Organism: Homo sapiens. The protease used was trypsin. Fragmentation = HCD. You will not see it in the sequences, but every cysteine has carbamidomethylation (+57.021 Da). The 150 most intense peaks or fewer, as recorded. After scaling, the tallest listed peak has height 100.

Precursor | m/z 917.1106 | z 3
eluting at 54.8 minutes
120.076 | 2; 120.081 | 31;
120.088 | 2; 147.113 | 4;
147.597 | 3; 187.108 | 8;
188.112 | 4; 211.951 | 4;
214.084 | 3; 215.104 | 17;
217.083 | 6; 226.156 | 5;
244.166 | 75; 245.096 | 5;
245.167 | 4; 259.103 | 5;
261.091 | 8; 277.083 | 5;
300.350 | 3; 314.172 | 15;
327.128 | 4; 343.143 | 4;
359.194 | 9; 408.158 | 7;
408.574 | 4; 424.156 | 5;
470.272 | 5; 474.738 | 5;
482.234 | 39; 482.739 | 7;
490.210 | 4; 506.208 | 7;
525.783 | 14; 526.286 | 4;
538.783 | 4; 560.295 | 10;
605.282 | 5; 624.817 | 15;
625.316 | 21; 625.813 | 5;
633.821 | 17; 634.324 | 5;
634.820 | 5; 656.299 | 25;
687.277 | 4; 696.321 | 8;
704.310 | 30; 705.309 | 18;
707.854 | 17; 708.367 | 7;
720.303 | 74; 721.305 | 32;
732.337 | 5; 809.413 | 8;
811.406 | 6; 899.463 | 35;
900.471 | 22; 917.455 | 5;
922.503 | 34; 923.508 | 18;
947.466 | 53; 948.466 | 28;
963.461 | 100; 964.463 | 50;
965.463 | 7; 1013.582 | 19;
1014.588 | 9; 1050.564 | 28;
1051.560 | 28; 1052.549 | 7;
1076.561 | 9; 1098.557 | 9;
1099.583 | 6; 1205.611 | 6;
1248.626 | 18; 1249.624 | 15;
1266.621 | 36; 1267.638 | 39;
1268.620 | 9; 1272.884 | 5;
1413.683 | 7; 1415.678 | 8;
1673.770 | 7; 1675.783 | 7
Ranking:
  DVVASSHLLQSEFMEIPM[+15.9949]NFVDPK (prob. 99%)
Mods: oxidation on M18
Calculated mass: 2748.3139 Da
Share of listed intensity explained: 70%
Neutral mass: 2748.310 Da
Labelled peaks:
m/z 147.113: y1
m/z 244.166: y2
m/z 359.194: y3
m/z 963.461: y8
m/z 482.234: y8++
m/z 1076.561: y9
m/z 538.783: y9++
m/z 1205.611: y10
m/z 215.104: b2
m/z 314.172: b3
m/z 696.321: b7
m/z 809.413: b8
m/z 922.503: b9
m/z 1050.564: b10
m/z 525.783: b10++
m/z 1266.621: b12
m/z 633.821: b12++
m/z 1413.683: b13
m/z 1673.770: b15
m/z 226.156: y2-H2O
m/z 899.463: y8-CH4SO
m/z 560.295: b11-H2O++
m/z 1248.626: b12-H2O
m/z 624.817: b12-H2O++
m/z 625.316: b12-NH3++
m/z 187.108: a2
m/z 217.083: internal SE
m/z 245.096: internal PM[+15.9949]
m/z 261.091: internal ME
m/z 408.158: internal EFM
m/z 506.208: internal PM[+15.9949]NF
m/z 720.303: internal PM[+15.9949]NFVD
m/z 120.081: F immonium
m/z 245.167: y2 13C
m/z 482.739: y8++ 13C
m/z 526.286: b10++ 13C
m/z 625.813: b12-NH3++ 13C
m/z 634.324: b12++ 13C
m/z 634.820: b12++ 13C2
m/z 721.305: internal PM[+15.9949]NFVD 13C
m/z 900.471: y8-CH4SO 13C
m/z 923.508: b9 13C
m/z 964.463: y8 13C
m/z 965.463: y8 13C2
m/z 1051.560: b10 13C
m/z 1249.624: b12-H2O 13C